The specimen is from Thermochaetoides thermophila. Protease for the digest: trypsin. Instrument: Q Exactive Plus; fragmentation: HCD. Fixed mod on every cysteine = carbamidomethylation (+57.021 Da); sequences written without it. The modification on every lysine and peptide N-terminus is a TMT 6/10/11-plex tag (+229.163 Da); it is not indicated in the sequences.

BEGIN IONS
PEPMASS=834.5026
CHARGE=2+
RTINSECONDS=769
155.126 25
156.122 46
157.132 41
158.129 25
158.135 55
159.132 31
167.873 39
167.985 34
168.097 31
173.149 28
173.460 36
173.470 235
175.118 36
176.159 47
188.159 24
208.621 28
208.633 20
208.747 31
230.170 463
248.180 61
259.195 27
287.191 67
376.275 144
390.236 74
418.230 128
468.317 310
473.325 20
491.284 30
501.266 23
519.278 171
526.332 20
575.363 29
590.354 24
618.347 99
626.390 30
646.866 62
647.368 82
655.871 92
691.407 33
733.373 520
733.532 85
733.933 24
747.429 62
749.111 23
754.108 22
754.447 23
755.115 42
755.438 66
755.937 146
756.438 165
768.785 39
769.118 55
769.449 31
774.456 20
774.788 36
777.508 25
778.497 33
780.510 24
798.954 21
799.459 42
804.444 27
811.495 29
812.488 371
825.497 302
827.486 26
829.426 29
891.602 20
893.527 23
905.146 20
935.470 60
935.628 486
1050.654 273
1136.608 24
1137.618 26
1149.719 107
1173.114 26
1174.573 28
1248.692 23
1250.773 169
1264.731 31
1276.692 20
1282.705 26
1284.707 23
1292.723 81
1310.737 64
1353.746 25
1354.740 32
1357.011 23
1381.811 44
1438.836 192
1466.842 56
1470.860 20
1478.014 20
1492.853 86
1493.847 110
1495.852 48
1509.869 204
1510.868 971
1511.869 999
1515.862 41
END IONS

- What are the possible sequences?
  GMTVDTTKK 0.99

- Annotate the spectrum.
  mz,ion
376.275,y1 +K
733.532,y2 +K
935.628,y4 +TT
468.317,y4(2+)
1050.654,y5 +D
1149.719,y6 +V
575.363,y6(2+)
1250.773,y7 +T
1381.811,y8 +M
691.407,y8(2+)
287.191,b1 +G
418.230,b2 +M
519.278,b3 +T
618.347,b4 +V
733.373,b5 +D
935.470,b7 +TT
1292.723,b8 +K
646.866,b8(2+)
501.266,b3-18
259.195,a1
390.236,a2
491.284,a3
590.354,a4
1264.731,a8
825.497,precursor-18(2+)
230.170,intact tag
647.368,b8(2+) isotope

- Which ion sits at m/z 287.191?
  The annotation at m/z 287.191 is b1, which stands for the first residue (G), charge 1+.

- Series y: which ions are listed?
  y1, y2, y4, y5, y6, y7 and y8.